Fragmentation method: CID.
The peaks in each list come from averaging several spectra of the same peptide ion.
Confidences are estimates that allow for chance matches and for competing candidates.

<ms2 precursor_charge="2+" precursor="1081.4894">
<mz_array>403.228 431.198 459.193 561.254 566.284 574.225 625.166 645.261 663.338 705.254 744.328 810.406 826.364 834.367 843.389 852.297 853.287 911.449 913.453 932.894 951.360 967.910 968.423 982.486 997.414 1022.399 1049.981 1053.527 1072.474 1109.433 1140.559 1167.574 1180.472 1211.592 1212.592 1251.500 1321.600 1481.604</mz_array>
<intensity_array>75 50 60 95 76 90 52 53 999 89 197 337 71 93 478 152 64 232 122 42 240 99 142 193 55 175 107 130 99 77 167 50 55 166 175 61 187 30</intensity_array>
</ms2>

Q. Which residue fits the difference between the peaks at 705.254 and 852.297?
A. The interval measures 147.043 and matches methionine (M) with oxidation, residue mass 147.035.

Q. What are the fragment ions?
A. 403.228: y3 +VER, 566.284: y4 +Y, 663.338: y5 +P, 810.406: y6 +F, 911.449: y7 +T, 982.486: y8 +A, 1053.527: y9 +A, 1140.559: y10 +S, 1211.592: y11 +A, 967.910: y17(2+), 459.193: b5, 574.225: b6 +D, 705.254: b7 +M, 852.297: b8 +M[+15.9949], 951.360: b9 +V, 1022.399: b10 +A, 1109.433: b11 +S, 1180.472: b12 +A, 1251.500: b13 +A, 843.389: y15-18(2+), 1481.604: b15-18, 431.198: a5, 1072.474: precursor-18(2+), 853.287: b8 13C, 968.423: y17(2+) 13C, 1212.592: y11 13C

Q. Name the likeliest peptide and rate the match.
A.
  GVAAC[+57.0215]DMM[+15.9949]VASAATFPYVER	probable
  GVAAC[+57.0215]DM[+15.9949]MVASAATFPYVER	outside chance
The doubt is over which residue is modified.

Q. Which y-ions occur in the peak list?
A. y3, y4, y5, y6, y7, y8, y9, y10, y11 and y17.

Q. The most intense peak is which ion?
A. You are looking at y5 at m/z 663.338, which corresponds to the last 5 residues (PYVER), charge 1+.